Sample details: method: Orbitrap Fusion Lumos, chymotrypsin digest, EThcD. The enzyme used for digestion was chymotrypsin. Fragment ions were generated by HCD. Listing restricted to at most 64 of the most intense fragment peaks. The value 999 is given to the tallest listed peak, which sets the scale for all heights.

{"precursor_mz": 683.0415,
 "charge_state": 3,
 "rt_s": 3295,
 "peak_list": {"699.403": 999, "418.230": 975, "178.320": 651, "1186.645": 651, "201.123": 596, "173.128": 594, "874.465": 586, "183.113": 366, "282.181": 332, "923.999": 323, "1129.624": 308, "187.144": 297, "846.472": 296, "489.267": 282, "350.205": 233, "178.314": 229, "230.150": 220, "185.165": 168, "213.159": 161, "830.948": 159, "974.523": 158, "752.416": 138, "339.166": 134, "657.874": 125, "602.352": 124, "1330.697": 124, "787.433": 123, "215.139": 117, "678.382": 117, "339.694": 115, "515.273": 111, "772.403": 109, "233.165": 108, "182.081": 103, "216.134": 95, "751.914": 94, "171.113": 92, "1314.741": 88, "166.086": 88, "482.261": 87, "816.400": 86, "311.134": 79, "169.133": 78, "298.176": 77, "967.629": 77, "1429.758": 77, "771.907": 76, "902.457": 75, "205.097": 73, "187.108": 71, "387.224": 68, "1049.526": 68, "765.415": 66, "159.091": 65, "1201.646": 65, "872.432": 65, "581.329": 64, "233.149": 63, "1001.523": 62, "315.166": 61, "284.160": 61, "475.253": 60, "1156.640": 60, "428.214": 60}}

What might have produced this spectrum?
VTVSSASTKGPSVFPLAPSSK
Probability: 0.99

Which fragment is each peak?
418.23 → y(4)
489.27 → y(5) +A
602.35 → y(6) +L
699.40 → y(7) +P
350.21 → y(7)^2+
846.47 → y(8) +F
1129.62 → y(11) +PSV
1186.65 → y(12) +G
1314.74 → y(13) +K
657.87 → y(13)^2+
751.91 → y(15)^2+ +ST
787.43 → y(16)^2+ +A
830.95 → y(17)^2+ +S
874.47 → y(18)^2+ +S
924.00 → y(19)^2+ +V
974.52 → y(20)^2+ +T
201.12 → b(2) +VT
387.22 → b(4) +VS
1201.65 → b(13)
216.13 → y(2)-H2O
183.11 → b(2)-H2O
282.18 → b(3)-H2O
1330.70 → b(14)-H2O
173.13 → a(2)
187.11 → int. VS
230.15 → int. TK
284.16 → int. PSV
752.42 → y(15)^2+ iso1

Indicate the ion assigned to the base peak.
m/z 699.403 is due to y(7), that is, the last 7 residues (PLAPSSK), charge 1+.

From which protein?
Immunoglobulin gamma-1 heavy chain (P0DOX5), residues 115 to 135.

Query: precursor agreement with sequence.
That is an error of +1.4 ppm, since the calculated m/z is 683.0405.

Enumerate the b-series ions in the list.
b2, b4 and b13.